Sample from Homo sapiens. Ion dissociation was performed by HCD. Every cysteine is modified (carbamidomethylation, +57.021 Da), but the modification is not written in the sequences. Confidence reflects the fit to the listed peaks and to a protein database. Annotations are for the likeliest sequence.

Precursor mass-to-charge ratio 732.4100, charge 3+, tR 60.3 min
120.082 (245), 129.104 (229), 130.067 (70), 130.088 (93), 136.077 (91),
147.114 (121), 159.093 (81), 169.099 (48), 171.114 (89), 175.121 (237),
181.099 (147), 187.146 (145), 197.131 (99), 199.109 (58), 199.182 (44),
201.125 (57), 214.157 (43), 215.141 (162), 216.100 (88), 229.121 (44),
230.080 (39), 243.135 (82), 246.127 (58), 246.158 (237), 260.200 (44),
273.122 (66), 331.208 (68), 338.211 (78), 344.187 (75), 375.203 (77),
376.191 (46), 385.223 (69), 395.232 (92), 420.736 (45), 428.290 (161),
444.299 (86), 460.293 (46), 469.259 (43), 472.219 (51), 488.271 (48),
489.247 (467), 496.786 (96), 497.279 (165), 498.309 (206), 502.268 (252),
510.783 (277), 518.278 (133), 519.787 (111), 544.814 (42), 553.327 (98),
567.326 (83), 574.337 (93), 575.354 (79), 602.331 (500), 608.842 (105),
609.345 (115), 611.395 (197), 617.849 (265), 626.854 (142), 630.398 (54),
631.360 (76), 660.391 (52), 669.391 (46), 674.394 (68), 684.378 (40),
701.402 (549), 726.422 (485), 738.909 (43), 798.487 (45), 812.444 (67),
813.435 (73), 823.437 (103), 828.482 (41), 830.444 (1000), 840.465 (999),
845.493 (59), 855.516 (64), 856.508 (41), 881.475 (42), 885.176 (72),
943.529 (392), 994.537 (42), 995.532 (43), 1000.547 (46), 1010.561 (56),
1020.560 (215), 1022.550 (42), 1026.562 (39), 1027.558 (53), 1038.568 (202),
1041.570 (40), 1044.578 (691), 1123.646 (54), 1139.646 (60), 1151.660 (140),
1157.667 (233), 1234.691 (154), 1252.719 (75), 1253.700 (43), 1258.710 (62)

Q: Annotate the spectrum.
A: y1+ = 175.12 | y2+ = 246.16 | y3+ = 375.20 | y4+ = 489.25 | y5+ = 602.33 | y6+ = 701.40 | y7+ = 830.44 | y8+ = 943.53 | y9+ = 1044.58 | y10+ = 1157.67 | y11+ = 1258.71 | b3+ = 385.22 | b4+ = 498.31 | b5+ = 611.40 | b6+ = 726.42 | b7+ = 840.47 | b7++ = 420.74 | b8++ = 469.26 | b9+ = 1038.57 | b9++ = 519.79 | b10+ = 1151.66 | b11++ = 626.85 | y4-NH3+ = 472.22 | y6-NH3+ = 684.38 | y9-H2O+ = 1026.56 | y9-NH3+ = 1027.56 | y10-H2O+ = 1139.65 | b7-NH3+ = 823.44 | b9-H2O+ = 1020.56 | b9-H2O++ = 510.78 | b10-H2O++ = 567.33 | b11-H2O+ = 1234.69 | b11-H2O++ = 617.85 | b12-H2O++ = 674.39 | b13-H2O++ = 738.91 | internal-PT-CO = 171.11 | internal-PT-H2O = 181.10 | internal-TL-CO = 187.15 | internal-TL-H2O = 197.13 | internal-PT = 199.11 | internal-DI-CO = 201.13 | internal-TL = 215.14 | internal-DI = 229.12 | internal-DN = 230.08 | internal-LE = 243.14 | internal-TLE = 344.19

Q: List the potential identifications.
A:
* RDIILDNPTLTLEVLNEAR - near certain

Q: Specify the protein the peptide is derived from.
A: Protein-glutamine gamma-glutamyltransferase E (TGM3, Q08188), residues 588 to 606.

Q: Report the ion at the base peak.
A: The peak at m/z 830.444 is y7+: the last 7 residues (EVLNEAR), charge 1+.

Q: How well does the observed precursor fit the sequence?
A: The calculated m/z is 732.4059, so the error is +5.7 ppm.